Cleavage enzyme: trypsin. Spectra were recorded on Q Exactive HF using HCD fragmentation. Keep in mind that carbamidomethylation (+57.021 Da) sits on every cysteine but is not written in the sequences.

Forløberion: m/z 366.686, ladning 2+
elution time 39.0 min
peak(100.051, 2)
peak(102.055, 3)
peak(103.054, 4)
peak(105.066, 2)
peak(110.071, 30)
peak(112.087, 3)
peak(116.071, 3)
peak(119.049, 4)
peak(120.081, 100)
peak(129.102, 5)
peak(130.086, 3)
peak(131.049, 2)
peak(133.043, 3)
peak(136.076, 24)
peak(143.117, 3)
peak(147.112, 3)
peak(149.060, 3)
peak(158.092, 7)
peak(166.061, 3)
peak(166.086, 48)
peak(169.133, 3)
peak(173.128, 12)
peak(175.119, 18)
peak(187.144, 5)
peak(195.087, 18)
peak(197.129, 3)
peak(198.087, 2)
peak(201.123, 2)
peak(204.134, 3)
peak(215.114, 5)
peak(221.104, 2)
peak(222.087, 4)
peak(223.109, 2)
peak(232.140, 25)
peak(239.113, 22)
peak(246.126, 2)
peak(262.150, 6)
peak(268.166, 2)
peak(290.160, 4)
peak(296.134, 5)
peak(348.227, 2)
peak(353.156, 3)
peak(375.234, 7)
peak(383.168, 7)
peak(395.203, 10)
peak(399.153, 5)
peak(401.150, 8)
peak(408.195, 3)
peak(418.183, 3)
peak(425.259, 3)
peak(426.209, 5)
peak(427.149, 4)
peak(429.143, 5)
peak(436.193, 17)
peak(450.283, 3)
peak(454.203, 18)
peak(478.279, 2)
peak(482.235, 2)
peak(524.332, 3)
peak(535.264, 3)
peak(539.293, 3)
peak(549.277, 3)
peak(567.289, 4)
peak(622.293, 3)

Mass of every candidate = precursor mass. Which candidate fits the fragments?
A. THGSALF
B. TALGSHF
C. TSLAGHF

A fits best. Matches among the b and y ions: 6 for A, 2 for B and 2 for C.

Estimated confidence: probable
Peaks accounted for: Imm-H = 110.071, Imm-F = 120.081, y1 = 166.086, int. HG = 195.087, b2-H2O = 221.104, b2 = 239.113, b3 = 296.134, int. HGSA = 353.156, b4 = 383.168, a5 = 426.209, b5-H2O = 436.193, b5 = 454.203, a6 = 539.293, b6-H2O = 549.277, b6 = 567.289